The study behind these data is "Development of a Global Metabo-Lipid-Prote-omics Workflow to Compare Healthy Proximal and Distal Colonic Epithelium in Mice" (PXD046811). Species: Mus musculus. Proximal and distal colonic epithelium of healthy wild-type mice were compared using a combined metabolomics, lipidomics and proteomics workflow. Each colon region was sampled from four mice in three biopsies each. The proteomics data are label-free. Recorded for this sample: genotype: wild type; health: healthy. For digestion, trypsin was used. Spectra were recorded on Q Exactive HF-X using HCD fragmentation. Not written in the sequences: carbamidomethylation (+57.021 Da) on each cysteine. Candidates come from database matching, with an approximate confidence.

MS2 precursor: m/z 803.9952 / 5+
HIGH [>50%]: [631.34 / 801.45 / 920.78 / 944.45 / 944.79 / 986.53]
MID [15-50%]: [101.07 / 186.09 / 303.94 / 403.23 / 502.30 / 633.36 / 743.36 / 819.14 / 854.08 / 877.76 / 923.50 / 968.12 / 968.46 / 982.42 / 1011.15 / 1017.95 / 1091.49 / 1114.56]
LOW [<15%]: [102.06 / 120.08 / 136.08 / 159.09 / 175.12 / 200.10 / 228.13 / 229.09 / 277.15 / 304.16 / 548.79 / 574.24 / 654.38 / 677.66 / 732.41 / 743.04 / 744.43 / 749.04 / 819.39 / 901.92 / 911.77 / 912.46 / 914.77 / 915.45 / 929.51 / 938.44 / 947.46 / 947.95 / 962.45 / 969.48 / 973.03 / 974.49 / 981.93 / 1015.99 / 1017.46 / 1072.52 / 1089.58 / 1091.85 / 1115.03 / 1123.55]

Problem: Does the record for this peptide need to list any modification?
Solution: No, none to report.

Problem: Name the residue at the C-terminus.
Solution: Arginine [R].

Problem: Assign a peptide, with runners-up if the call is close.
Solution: RCEQVQPGYFRPFLDHLTWEAEAAQGQGLEVVER
Conf.: almost certain

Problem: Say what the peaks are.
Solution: 944.79 b23+++ iso1 | 801.45 y7 | 920.78 b22+++ | 631.34 y5 | 986.53 y9 | 944.45 b23+++ | 854.08 b20+++ | 968.46 b24+++ iso1 | 877.76 b21+++ | 502.30 y4 | 101.07 Q immonium | 403.23 y3 | 186.09 int QG | 968.12 b24+++ | 175.12 y1 | 120.08 F immonium | 744.43 y6 | 136.08 Y immonium | 947.46 b15++ | 929.51 y8 | 749.04 b18+++ | 1072.52 b17++ | 304.16 y2 | 102.06 E immonium | 548.79 y10-H2O++ | 200.10 int AQ | 938.44 b15-H2O++ | 1015.99 b16++ | 159.09 W immonium | 677.66 b16+++ | 228.13 int QV | 574.24 b4

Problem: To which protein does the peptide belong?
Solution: Laminin subunit beta-2 (Lamb2, Q61292), residues 554 to 587.

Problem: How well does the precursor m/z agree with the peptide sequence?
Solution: With a calculated m/z of 803.9960, the error comes to -1.0 ppm.

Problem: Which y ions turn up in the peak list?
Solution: y1, y2, y3, y4, y5, y6, y7, y8 and y9.